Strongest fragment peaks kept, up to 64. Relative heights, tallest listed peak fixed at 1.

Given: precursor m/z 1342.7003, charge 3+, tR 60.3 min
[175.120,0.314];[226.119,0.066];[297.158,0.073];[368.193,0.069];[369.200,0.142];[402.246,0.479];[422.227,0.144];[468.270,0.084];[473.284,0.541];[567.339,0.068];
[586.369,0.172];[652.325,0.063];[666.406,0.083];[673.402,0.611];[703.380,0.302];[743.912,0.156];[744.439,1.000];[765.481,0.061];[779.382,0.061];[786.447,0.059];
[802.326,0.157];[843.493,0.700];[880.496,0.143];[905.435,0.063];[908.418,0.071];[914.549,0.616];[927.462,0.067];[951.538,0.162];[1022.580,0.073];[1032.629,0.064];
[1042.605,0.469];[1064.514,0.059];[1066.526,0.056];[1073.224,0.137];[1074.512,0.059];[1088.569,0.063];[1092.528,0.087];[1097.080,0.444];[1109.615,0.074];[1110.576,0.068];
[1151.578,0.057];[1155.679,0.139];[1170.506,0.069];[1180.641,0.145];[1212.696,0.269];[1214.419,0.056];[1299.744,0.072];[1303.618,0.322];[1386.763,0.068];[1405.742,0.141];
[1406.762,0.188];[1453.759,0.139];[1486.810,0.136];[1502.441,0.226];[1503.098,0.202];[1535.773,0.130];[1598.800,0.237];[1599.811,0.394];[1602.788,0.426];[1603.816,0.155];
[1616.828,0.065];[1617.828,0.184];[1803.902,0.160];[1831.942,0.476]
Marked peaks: 175.120 = y1, 402.246 = y4, 473.284 = y5, 586.369 = y6, 673.402 = y7, 744.439 = y8, 843.493 = b7, 914.549 = y10, 1042.605 = y11, 1155.679 = y12, 1299.744 = y14, 1386.763 = y15
Sequence: [+43.0058]-ARIAQFLSDIPETVPLSTVNRQC[+57.0215]SSGLQAVASIAGGIR (fairly confident)
Mods: carbamylation on the N-terminus and carbamidomethylation on C23
Chemical formula: C172H289N53O56S
Calculated monoisotopic mass: 4025.1116 Da
Precursor error: -8.1 ppm
Share of listed intensity explained: 41%
Neutral mass: 4025.079 Da

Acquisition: The sample was taken from Homo sapiens. Dissociation method: HCD.